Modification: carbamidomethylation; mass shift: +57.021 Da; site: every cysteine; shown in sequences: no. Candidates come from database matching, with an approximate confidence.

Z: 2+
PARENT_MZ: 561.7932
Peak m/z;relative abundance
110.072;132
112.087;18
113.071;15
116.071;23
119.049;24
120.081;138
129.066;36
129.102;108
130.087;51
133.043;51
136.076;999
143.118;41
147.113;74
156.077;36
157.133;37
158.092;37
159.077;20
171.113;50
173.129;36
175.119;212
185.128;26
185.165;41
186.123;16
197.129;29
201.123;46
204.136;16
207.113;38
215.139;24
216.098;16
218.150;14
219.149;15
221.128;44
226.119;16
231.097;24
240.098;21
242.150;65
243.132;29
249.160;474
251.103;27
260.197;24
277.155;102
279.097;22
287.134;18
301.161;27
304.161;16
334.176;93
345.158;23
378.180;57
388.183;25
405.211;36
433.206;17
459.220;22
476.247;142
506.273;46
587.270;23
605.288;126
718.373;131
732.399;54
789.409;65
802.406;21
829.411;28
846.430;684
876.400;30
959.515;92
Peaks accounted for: 175.119: y1+ +R; 304.161: y2+ +E; 476.247: y4+ +AT; 605.288: y5+ +E; 789.409: y7+ +AL; 846.430: y8+ +G; 959.515: y9+ +L; 277.155: b2+ +YL; 334.176: b3+ +G; 405.211: b4+ +A; 718.373: b7+ +LEA; 158.092: y1-NH3+; 287.134: y2-NH3+; 388.183: y3-NH3+; 459.220: y4-NH3+; 829.411: y8-NH3+; 249.160: a2+; 129.066: int. GA; 143.118: int. LG-CO; 157.133: int. AL-CO; 171.113: int. LG; 185.128: int. AL; 215.139: int. LE-CO; 231.097: int. TE; 242.150: int. LGA; 243.132: int. LE; 112.087: imm. R-NH3; 136.076: imm. Y
Peptide call: YLGALEATER
Match probability: 0.99
Error: +0.1 ppm
Explained intensity: 72%
Bonds covered: 9 of 9
Neutral mass: 1121.572 Da
Order not shown by the fragments: none

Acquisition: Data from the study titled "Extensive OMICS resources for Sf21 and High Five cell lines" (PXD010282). Species in the dataset: Spodoptera frugiperda and Trichoplusia ni. Conditions of this sample: strain: Sf21; material: cells; extract: tryptic peptides, high pH reversed-phase prefractionated; method: MaxQuant Andromeda peak list, HCD FTMS. For digestion, trypsin was used. Fragment m/z values are singly charged equivalents where a charge could be assigned, and as recorded otherwise.